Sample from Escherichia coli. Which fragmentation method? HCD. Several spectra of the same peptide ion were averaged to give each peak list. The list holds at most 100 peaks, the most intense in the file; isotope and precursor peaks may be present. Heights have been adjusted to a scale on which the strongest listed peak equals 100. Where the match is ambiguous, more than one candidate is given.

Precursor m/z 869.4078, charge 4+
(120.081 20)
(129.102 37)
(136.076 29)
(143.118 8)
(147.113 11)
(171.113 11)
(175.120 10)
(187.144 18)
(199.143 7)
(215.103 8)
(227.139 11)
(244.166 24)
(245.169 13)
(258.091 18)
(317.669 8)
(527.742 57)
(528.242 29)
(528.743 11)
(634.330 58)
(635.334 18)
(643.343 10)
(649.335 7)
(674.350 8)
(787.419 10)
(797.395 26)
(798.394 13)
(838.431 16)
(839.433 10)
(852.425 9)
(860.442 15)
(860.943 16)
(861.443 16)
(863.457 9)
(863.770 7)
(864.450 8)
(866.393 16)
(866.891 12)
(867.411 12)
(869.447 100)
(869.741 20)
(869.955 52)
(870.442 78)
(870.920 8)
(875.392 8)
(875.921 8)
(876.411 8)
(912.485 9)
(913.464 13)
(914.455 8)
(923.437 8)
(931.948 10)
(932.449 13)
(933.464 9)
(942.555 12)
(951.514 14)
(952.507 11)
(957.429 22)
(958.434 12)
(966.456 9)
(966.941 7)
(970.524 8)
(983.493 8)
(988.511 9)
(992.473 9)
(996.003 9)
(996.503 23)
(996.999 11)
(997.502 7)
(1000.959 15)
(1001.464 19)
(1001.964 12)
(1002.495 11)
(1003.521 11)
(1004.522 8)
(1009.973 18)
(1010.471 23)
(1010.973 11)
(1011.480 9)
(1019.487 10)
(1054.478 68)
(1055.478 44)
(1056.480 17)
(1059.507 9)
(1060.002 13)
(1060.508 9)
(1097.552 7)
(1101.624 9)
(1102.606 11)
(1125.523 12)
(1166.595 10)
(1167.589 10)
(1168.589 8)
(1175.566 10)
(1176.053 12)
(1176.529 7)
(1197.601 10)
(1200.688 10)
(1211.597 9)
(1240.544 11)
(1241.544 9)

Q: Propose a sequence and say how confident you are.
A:
1. EDMGLTLPHEHLFNDLSSVVDAPC[+57.0215]YPFSQR, 99%

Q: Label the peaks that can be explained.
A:
  1054.478 y8
  634.330 y5
  527.742 y8++
  1055.478 y8 13C
  136.076 immonium Y
  528.242 y8++ 13C
  797.395 y6
  1010.471 b18-H2O++ 13C
  957.429 y7
  120.081 immonium F
  635.334 y5 13C
  258.091 internal PC[+57.0215]
  1009.973 b18-H2O++
  1056.480 y8 13C2
  866.393 b15-H2O++
  932.449 b16++ 13C
  1060.002 b19-NH3++
  798.394 y6 13C
  1125.523 y9
  1176.053 b21++ 13C
  958.434 y7 13C
  866.891 b15-H2O++ 13C
  528.743 y8++ 13C2
  1010.973 b18-H2O++ 13C2
  171.113 internal GL
  1240.544 y10
  175.120 y1
  1175.566 b21++
  931.948 b16++
  1059.507 b19-H2O++
  1060.508 b19-NH3++ 13C
  1241.544 y10 13C
  966.456 b17-H2O++
  1011.480 b18-H2O++ 13C3
  143.118 internal GL-CO
  875.392 b15++
  317.669 y5++
  923.437 b16-NH3++
  215.103 internal VD
  966.941 b17-NH3++
  199.143 internal VV

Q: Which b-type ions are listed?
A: b15, b16 and b21.

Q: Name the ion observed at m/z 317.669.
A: The ion at m/z 317.669 is y5++, corresponding to the last 5 residues (PFSQR), charge 2+.

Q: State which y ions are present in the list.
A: y1, y5, y6, y7, y8, y9 and y10.